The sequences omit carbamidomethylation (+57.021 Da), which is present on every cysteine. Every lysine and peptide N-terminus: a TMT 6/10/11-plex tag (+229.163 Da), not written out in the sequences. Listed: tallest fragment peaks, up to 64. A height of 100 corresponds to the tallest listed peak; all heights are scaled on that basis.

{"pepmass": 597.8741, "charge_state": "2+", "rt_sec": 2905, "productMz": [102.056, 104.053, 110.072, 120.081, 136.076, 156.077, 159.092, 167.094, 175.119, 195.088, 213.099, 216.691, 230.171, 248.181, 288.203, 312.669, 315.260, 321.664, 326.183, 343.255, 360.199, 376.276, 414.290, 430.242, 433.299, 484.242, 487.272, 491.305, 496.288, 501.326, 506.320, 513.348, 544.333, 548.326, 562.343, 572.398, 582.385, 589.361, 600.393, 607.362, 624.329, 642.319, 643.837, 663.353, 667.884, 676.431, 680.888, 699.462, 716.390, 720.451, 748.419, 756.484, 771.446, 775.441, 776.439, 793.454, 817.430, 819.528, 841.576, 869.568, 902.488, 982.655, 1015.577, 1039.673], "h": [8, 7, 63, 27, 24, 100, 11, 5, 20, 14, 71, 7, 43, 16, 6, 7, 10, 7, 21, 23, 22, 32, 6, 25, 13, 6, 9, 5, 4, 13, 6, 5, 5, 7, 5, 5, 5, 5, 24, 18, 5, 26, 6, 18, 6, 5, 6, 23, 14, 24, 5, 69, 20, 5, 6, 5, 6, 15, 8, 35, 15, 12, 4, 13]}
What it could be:
#1 IASVVGILGH | 99%
Chemical formula: C52[13C]4H96N13[15N]O14
Calculated monoisotopic mass: 1193.7335 Da
Error: +0.1 ppm
Source protein: Similar to RIKEN cDNA 1110055N21 (Predicted) (Ints5, A6HZX2)
Residues: 291-300
Measured neutral mass: 1193.734 Da
Peptide ends: one end was not made by the enzyme
Residues the ladder does not order: none
Ions assigned: y1 at 156.08, y2 at 213.10, b6 at 756.48, imm(H) at 110.07, tag ion at 230.17, b7 at 869.57, b4 at 600.39, b1 at 343.26, b5 at 699.46, y3 at 326.18, y2-H2O at 195.09, b3 at 501.33, b9 at 1039.67, b8 at 982.66, a1 at 315.26, a7 at 841.58, b2 at 414.29, prec-NH3^2 at 589.36, a4 at 572.40, b4-H2O at 582.39, y5 at 496.29

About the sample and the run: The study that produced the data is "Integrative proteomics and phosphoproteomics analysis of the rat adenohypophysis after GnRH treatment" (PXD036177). The biological material was derived from Rattus norvegicus. Conditions of this sample: material: adenohypophysis; multiplexed conditions: negative control and GnRH (gonadorelin) treated. Protein cleavage by trypsin. The fragmentation method was HCD, and the measurements were made on Q Exactive HF.